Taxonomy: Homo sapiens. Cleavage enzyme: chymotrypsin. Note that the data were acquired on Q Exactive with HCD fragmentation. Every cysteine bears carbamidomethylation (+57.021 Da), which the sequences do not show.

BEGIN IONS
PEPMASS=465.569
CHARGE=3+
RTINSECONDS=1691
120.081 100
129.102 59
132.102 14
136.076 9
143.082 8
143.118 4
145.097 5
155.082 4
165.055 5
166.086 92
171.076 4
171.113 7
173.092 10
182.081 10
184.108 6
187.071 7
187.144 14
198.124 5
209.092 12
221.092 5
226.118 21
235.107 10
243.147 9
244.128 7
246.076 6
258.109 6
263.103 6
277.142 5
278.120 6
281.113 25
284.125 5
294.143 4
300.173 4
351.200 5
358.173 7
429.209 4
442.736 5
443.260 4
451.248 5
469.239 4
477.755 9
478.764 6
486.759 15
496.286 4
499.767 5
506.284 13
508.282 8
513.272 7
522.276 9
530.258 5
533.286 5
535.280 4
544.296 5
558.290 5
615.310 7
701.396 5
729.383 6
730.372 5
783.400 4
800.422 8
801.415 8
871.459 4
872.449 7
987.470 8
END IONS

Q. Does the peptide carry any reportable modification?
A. Negative.

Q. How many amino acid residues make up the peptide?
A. 14 residues long.

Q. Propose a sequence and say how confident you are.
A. NKDATKAATAAADF
ID confidence: secure, 99%

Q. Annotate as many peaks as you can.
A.
120.081 → immonium F
143.082 → internal-AA
145.097 → internal-AT-CO
155.082 → internal-AT-H2O
166.086 → y1
171.076 → b3-NH3 2+
173.092 → internal-AT
187.071 → internal-DA
226.118 → b2-NH3
243.147 → b2
244.128 → internal-KD
258.109 → internal-AAD
263.103 → y2-H2O
281.113 → y2
358.173 → b3
429.209 → b4
477.755 → b10-H2O 2+
486.759 → b10 2+
513.272 → b11-H2O 2+
522.276 → b11 2+
530.258 → b5
615.310 → b13 2+
701.396 → a7
729.383 → b7
783.400 → b8-NH3
800.422 → b8

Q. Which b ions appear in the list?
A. b2, b3, b4, b5, b7, b8, b10, b11 and b13.

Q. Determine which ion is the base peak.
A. Identity of m/z 120.081: immonium F - the immonium ion of phenylalanine.

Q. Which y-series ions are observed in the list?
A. y1 and y2.